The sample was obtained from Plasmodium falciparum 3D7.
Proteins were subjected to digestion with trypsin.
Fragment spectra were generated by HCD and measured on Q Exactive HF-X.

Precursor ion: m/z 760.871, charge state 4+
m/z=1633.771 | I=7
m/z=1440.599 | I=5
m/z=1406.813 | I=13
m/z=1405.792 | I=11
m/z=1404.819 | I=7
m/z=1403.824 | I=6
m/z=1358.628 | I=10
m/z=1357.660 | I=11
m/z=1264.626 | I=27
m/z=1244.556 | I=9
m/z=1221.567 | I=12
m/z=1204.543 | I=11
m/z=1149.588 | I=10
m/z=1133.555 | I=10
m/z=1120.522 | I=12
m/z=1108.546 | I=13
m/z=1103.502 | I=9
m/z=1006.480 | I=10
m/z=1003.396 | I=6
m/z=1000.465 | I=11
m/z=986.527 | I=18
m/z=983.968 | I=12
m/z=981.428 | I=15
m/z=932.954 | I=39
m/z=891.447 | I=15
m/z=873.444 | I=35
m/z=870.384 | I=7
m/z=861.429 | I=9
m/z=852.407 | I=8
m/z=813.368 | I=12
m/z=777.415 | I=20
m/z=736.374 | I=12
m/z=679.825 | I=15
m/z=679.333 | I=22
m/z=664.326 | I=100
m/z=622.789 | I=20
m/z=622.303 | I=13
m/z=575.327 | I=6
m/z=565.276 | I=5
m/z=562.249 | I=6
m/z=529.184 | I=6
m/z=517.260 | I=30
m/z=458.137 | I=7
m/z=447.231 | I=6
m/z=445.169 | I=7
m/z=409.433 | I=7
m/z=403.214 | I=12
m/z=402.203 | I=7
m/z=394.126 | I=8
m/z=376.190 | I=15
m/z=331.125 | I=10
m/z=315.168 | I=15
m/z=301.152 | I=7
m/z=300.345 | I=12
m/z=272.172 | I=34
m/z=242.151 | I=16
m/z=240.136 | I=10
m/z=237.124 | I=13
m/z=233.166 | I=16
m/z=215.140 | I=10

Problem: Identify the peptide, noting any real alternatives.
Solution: LQKEKEDEEDIIYSVTNDNIFNMPR
Confidence: high, 99%

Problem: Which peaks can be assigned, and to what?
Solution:
- 242.151: b2
- 272.172: y2
- 315.168: int(VTN)
- 331.125: int(TND)
- 402.203: int(SVTN)
- 403.214: y3
- 445.169: int(TNDN)
- 517.260: y4
- 565.276: b9 2+
- 622.789: b10 2+
- 664.326: y5
- 679.333: b11 2+
- 777.415: y6
- 852.407: b14-NH3 2+
- 891.447: y7
- 1006.480: y8
- 1103.502: y9-NH3
- 1120.522: y9
- 1204.543: y10-NH3
- 1221.567: y10
- 1244.556: b10
- 1357.660: b11
- 1633.771: b13

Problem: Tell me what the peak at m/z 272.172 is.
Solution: The annotation at m/z 272.172 is y2, which stands for the last 2 residues (PR), charge 1+.

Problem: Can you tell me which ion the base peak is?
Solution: m/z 664.326 is y5: the last 5 residues (FNMPR), charge 1+.

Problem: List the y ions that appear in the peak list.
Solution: y2, y3, y4, y5, y6, y7, y8, y9 and y10.